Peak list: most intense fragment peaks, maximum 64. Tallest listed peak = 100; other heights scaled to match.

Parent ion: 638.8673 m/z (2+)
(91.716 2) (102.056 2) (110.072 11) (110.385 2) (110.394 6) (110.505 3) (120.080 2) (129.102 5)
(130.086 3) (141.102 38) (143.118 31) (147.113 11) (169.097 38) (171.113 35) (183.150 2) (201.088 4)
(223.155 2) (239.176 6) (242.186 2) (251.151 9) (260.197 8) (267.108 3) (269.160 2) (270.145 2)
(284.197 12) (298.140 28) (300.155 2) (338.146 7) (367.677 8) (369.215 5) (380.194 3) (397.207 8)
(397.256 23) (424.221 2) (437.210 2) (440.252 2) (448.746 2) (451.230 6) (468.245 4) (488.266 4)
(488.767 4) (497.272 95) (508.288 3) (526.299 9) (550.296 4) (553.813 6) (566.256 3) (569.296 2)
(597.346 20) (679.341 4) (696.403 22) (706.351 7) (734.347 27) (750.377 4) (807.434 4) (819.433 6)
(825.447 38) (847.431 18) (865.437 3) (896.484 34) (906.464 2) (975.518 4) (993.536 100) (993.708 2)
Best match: GLIPAEVAEHLK (very high)
PTMs: none; Mass error: +1.1 ppm; Intensity explained: 81%; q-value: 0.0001; Order not fixed by the main ion series: G1-L2, V7-A8
Ion assignments: 102.056 Imm-E, 110.072 Imm-H, 129.102 y1-H2O, 130.086 y1-NH3, 141.102 int PA-CO, 143.118 a2, 147.113 y1, 169.097 int PA, 171.113 b2, 201.088 int AE, 223.155 int HL-CO, 242.186 y2-H2O, 251.151 int HL, 260.197 y2, 267.108 int EH, 284.197 b3, 298.140 int PAE, 300.155 int AEV, 338.146 int AEH, 380.194 int EHL, 397.207 int PAEV, 397.256 y3, 448.746 y8^2, 451.230 int AEHL, 468.245 int PAEVA, 488.266 y9-H2O^2, 488.767 y9-H2O^2 isotope, 497.272 y9^2, 508.288 y4-H2O, 526.299 y4, 553.813 y10^2, 696.403 y6, 807.434 y7-H2O, 825.447 y7, 896.484 y8, 975.518 y9-H2O, 993.536 y9

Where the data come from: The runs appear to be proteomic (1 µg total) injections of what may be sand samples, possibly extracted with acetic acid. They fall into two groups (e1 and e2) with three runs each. Digested with trypsin. Ions fragmented via HCD.